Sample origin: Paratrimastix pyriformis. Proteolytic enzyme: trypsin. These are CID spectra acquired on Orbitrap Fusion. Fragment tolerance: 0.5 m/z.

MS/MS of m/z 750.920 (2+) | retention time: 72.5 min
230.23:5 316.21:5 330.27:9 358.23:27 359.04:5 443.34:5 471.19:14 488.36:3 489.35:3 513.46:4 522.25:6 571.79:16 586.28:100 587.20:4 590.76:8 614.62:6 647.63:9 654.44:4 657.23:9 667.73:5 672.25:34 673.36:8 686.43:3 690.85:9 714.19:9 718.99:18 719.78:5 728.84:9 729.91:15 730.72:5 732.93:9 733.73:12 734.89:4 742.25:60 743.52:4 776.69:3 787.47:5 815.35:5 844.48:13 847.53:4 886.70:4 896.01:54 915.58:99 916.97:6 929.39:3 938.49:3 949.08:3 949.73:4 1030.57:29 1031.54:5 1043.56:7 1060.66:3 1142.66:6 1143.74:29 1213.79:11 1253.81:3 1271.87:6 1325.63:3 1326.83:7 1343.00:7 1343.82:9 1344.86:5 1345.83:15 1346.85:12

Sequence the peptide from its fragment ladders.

The precursor at m/z 750.920 with charge 2+ has a neutral mass of 1499.825 Da.

Starting from water plus a proton (19.018), the y series reads from the C-terminus:
y ion 844.48: +825.46 = residues left unassigned
y ion 915.58: +71.10 = A
y ion 1030.57: +114.99 = D
y ion 1143.74: +113.17 = L/I
Subtracting the last y ion from MH+: 357.09 = Q with the terminal +229.16

The b series goes from the N-terminus, and its starting value is a proton (1.007):
b1 358.23: +357.22 = Q with the terminal +229.16
b2 471.19: +112.96 = L/I
b3 586.28: +115.09 = D
b4 657.23: +70.95 = A
b5 714.19: +56.96 = G
b6 815.35: +101.16 = T
b7 929.39: +114.04 = N
b8 1043.56: +114.17 = N
b9 1142.66: +99.10 = V
b10 1213.79: +71.13 = A
b11 1326.83: +113.04 = L/I
Step from the final b ion to the whole peptide (MH+ - H2O): 155.99 = R

Match = (+229.16)-QIDAGTNNVALR, mass (calc.) = 1499.826 Da. The steps do not tell L from I, so the letters chosen there are not shown by the ladders.

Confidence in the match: secure, 99%
Assignments: 330.27 [a1] | 358.23 [b1] | 359.04 [b1 M+1] | 443.34 [a2] | 471.19 [b2] | 586.28 [b3] | 587.20 [b3 M+1] | 657.23 [b4] | 714.19 [b5] | 742.25 [precursor-H2O++] | 815.35 [b6] | 844.48 [y8] | 915.58 [y9] | 929.39 [b7] | 1030.57 [y10] | 1031.54 [y10 M+1] | 1043.56 [b8] | 1142.66 [b9] | 1143.74 [y11] | 1213.79 [b10] | 1326.83 [b11]